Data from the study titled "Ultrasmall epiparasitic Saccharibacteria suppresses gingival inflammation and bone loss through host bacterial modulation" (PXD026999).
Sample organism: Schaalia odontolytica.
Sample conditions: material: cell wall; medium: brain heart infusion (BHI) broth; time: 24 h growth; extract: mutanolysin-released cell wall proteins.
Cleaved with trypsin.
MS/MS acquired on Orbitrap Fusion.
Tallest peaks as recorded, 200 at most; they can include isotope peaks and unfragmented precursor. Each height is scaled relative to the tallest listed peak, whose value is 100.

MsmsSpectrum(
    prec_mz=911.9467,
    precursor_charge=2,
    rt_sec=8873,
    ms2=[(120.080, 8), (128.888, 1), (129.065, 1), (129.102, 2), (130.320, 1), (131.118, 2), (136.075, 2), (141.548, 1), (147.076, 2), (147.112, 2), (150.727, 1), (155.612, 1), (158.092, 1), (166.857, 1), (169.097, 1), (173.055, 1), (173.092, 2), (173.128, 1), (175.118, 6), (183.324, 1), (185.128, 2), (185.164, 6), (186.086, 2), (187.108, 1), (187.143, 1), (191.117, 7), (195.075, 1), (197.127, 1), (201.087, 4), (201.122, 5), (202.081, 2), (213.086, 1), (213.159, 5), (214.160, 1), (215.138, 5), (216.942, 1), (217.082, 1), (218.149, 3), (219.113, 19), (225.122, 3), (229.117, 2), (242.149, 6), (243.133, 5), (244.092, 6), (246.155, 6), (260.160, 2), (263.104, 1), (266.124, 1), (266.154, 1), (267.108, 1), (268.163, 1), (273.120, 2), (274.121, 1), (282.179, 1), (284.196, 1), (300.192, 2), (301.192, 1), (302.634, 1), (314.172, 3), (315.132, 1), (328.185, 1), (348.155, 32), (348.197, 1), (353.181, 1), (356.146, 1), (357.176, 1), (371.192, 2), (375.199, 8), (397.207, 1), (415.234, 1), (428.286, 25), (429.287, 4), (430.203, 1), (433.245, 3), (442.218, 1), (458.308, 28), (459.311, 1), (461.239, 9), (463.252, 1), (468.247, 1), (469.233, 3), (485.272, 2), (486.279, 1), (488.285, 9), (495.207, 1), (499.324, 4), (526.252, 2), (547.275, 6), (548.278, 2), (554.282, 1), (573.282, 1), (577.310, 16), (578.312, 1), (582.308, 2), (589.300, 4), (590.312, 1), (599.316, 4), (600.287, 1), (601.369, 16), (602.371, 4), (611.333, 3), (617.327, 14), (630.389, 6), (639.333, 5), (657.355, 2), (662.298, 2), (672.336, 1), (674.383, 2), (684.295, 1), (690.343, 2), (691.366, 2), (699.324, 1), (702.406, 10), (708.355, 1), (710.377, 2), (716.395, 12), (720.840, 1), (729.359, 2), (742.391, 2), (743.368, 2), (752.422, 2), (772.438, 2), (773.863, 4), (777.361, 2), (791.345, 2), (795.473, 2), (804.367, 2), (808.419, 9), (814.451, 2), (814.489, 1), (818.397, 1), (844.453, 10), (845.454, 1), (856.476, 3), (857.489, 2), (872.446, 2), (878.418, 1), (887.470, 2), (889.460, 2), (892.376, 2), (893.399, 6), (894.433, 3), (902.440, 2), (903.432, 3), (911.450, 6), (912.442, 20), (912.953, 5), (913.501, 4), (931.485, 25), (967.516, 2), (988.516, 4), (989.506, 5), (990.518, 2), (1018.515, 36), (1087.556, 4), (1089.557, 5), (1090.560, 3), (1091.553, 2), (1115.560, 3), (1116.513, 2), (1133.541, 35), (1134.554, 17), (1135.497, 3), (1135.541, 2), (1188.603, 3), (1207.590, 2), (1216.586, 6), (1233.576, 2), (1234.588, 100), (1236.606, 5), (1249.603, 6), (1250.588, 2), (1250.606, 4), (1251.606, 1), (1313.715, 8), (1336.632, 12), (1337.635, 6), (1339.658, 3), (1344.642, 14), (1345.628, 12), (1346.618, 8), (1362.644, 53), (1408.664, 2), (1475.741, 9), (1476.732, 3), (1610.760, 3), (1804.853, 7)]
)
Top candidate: FAELQTDSSQVEIEAR
Estimated probability: 99%
PTMs: none
Molecular formula: C77H123N21O30
Precursor error: +2.4 ppm
Precursor neutral mass: 1821.879 Da
Termini: one end was not made by the enzyme
Peak labels: [(175.118, "y1 +R"), (246.155, "y2 +A"), (375.199, "y3 +E"), (488.285, "y4 +I"), (617.327, "y5 +E"), (716.395, "y6 +V"), (844.453, "y7 +Q"), (931.485, "y8 +S"), (1018.515, "y9 +S"), (1133.541, "y10 +D"), (1234.588, "y11 +T"), (1362.644, "y12 +Q"), (1475.741, "y13 +L"), (219.113, "b2 +FA"), (348.155, "b3 +E"), (461.239, "b4 +L"), (589.300, "b5 +Q"), (690.343, "b6 +T"), (158.092, "y1-NH3"), (599.316, "y5-H2O"), (1116.513, "y10-NH3"), (1216.586, "y11-H2O"), (1344.642, "y12-H2O"), (1345.628, "y12-NH3"), (729.359, "y13-H2O++"), (672.336, "b6-H2O"), (191.117, "a2"), (433.245, "a4"), (903.432, "prec-NH3++"), (173.092, "internal-AE-CO"), (201.087, "internal-AE"), (201.122, "internal-VE-CO"), (215.138, "internal-EL-CO"), (217.082, "internal-TD"), (225.122, "internal-EL-H2O"), (229.117, "internal-VE"), (242.149, "internal-LQ"), (243.133, "internal-EL"), (314.172, "internal-AEL"), (353.181, "internal-ELQ-H2O"), (357.176, "internal-QVE"), (371.192, "internal-ELQ"), (120.080, "immonium F"), (845.454, "y7 isotope"), (1134.554, "y10 isotope")]